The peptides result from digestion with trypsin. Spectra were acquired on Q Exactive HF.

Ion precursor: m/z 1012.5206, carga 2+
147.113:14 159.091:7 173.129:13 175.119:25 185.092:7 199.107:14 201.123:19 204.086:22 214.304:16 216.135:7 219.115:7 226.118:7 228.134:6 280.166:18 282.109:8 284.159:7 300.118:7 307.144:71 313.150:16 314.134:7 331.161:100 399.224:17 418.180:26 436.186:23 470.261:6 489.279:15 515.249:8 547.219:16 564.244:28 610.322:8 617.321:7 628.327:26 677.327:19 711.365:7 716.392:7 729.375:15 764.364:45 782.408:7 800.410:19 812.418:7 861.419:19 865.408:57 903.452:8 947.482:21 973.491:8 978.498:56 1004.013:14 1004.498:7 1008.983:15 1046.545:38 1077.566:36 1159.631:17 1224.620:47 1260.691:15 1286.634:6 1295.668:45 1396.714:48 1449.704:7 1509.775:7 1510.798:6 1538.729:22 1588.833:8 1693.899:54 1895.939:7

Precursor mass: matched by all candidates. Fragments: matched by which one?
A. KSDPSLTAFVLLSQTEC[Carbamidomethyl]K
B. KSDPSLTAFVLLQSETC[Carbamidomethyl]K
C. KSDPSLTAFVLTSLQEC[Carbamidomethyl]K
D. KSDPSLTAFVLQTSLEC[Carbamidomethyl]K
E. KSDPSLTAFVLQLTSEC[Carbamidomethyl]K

Option C: KSDPSLTAFVLTSLQEC[Carbamidomethyl]K. Per candidate, the matched b and y ions number 22 for A, 20 for B, 26 for C, 22 for D and 22 for E.

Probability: 99%
Peak identities: 331.161 -> b3; 307.144 -> y2; 865.408 -> y7; 978.498 -> y8; 1693.899 -> y15; 1396.714 -> y12; 1224.620 -> y10; 764.364 -> y6; 1295.668 -> y11; 1046.545 -> b10; 1077.566 -> y9; 564.244 -> y4; 628.327 -> b6; 418.180 -> y3-H2O; 436.186 -> y3; 947.482 -> b9; 677.327 -> y5; 201.123 -> int. SL; 800.410 -> b8; 1159.631 -> b11; 399.224 -> int. PSLT; 547.219 -> y4-NH3; 313.150 -> b3-H2O; 729.375 -> b7; 1260.691 -> b12; 147.113 -> y1; 199.107 -> b2-NH3; 1004.013 -> parent-NH3^2+; 173.129 -> int. SL-CO; 515.249 -> b5; 282.109 -> int. SDP-H2O; 1588.833 -> b15; 610.322 -> b6-H2O; 1509.775 -> y13; 782.408 -> b8-H2O; 1895.939 -> y17; 185.092 -> int. PS; 216.135 -> b2; 314.134 -> b3-NH3; 300.118 -> int. SDP; 711.365 -> b7-H2O; 470.261 -> int. PSLTA